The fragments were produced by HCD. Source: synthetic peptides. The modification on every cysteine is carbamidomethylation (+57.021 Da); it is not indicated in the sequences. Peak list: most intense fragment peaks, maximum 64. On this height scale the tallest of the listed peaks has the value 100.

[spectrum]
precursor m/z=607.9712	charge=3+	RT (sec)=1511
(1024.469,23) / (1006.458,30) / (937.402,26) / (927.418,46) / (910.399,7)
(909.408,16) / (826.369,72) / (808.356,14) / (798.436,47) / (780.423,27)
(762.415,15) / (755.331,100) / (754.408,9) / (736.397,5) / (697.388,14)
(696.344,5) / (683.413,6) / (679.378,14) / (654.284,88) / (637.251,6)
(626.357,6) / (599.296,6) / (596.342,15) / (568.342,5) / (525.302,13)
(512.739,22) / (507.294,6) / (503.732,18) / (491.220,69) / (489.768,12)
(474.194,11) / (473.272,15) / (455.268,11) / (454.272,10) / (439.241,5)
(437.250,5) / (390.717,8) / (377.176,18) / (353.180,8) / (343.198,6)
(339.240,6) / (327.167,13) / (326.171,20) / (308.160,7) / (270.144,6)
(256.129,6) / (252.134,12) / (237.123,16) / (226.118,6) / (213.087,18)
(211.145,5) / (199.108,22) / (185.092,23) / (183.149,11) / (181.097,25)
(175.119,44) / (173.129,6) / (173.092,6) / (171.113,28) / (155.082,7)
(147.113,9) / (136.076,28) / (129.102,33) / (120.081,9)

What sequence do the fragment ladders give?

Converting the precursor at m/z 607.9712 (3+) to neutral mass gives 1820.892 Da.

y series, C-terminal residue first, counted from water plus a proton (19.018):
y1 175.119: +156.101 = R
y3 377.176: +202.057 = a gap (could be D + S, in either order)
y4 491.220: +114.044 = N
y5 654.284: +163.064 = Y
y6 755.331: +101.047 = T
y7 826.369: +71.038 = A
y8 927.418: +101.049 = T
y9 1024.469: +97.051 = P
Delta (MH+ - last y): 797.43 = residues not identified by this step

The b series goes from the N-terminus, and its starting value is a proton (1.007):
b2 213.087: +212.080 = a gap (could be D + P, in either order)
b3 326.171: +113.084 = L/I
b5 525.302: +199.131 = a gap (could be A + K, in either order)
b6 596.342: +71.040 = A
b7 697.388: +101.046 = T
b8 798.436: +101.048 = T

The steps fix <gap 212.080>L<gap 199.131>ATTPTATYN<gap 202.057>R, where a mass stands for residues that they leave open. L = Leu or Ile.

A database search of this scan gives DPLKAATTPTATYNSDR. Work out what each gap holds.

212.080: DP, 212.080 by calculation
199.131: KA, 199.132 by calculation
202.057: SD, 202.059 by calculation
Peptide mass: 1820.890 Da (calculated).

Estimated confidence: 99%
Ions assigned:
- 136.08: imm Y
- 155.08: int(AT-H2O)
- 171.11: int(TP-CO)
- 173.09: int(AT)
- 175.12: y1+
- 181.10: int(TP-H2O)
- 183.15: int(PL-CO)
- 185.09: a2+
- 199.11: int(TP)
- 211.15: int(PL)
- 213.09: b2+
- 252.13: int(PTA-H2O)
- 270.14: int(PTA)
- 308.16: b3-H2O+
- 326.17: b3+
- 339.24: int(PLK)
- 377.18: y3+
- 390.72: b8-H2O++
- 439.24: b9-H2O++
- 474.19: y4-NH3+
- 489.77: b10-H2O++
- 491.22: y4+
- 503.73: y9-H2O++
- 507.29: b5-H2O+
- 512.74: y9++
- 525.30: b5+
- 568.34: a6+
- 596.34: b6+
- 654.28: y5+
- 679.38: b7-H2O+
- 697.39: b7+
- 755.33: y6+
- 780.42: b8-H2O+
- 798.44: b8+
- 808.36: y7-H2O+
- 826.37: y7+
- 909.41: y8-H2O+
- 927.42: y8+
- 1006.46: y9-H2O+
- 1024.47: y9+